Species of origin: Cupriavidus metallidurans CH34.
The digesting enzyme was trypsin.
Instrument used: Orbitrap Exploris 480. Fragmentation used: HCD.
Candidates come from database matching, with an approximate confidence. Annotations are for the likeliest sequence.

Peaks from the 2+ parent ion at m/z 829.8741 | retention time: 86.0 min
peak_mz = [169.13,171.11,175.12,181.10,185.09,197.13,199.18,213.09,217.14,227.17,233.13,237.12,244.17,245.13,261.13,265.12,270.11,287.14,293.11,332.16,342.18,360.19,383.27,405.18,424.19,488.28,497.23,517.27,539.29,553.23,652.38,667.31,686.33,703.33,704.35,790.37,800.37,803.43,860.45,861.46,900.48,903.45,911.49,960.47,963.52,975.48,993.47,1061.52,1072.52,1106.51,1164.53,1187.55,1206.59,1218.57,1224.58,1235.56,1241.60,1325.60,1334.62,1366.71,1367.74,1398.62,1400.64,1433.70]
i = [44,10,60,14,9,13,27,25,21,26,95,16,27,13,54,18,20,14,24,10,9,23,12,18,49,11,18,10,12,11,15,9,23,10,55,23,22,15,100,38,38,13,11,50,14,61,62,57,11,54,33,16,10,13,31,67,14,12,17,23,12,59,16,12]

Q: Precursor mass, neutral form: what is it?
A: The neutral mass is 1657.734 Da, from (m/z − 1.00728) × 2.

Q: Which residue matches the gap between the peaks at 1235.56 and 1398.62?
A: Gap 163.06: tyrosine (Y), residue mass 163.06.

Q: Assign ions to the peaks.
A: y1 +R at 175.12, y4 +ELA at 488.28, y6 +SE at 704.35, y7 +V at 803.43, y8 +G at 860.45, y10 +MD at 1106.51, y11 +E at 1235.56, y12 +Y at 1398.62, b2 +M[Oxidation]L at 261.13, b3 +Y at 424.19, b2-CH4SO at 197.13, b3-CH4SO at 360.19, a2 at 233.13

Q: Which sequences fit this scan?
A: {"M[Oxidation]LYEMDGVSEELAR": "99%"}
Likely co-fragmented peptide: GIRPDIPVDQNPDGDPDDALITR [z=3] - b2 at 171.11, b5 at 539.29, b6 at 652.38, y8 at 900.48, b9 at 963.52, y10 at 1072.52, y11 at 1187.55